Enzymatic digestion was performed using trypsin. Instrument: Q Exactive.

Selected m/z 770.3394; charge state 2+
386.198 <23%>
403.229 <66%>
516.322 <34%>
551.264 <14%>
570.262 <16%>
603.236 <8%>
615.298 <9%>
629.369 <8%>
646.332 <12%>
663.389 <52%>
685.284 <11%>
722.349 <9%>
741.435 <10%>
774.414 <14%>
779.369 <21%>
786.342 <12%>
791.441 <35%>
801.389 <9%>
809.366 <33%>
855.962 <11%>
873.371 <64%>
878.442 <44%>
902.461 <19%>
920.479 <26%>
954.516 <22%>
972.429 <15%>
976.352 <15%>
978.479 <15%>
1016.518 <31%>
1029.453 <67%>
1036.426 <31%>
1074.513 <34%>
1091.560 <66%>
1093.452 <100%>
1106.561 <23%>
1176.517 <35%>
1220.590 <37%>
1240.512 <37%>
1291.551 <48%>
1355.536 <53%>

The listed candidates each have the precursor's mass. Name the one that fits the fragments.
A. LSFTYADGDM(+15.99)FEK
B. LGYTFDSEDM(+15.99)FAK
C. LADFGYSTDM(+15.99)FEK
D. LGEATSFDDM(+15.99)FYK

The answer is LADFGYSTDM(+15.99)FEK, option C. Counting the matched b and y ions gives 2 for A, 1 for B, 8 for C and 2 for D.

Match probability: 99%
Explained peaks:
570.262  y4
685.284  y5
786.342  y6
873.371  y7
1036.426  y8
1093.452  y9
1240.512  y10
1355.536  y11
809.366  y7-CH4SO
972.429  y8-CH4SO
1029.453  y9-CH4SO
1176.517  y10-CH4SO
1291.551  y11-CH4SO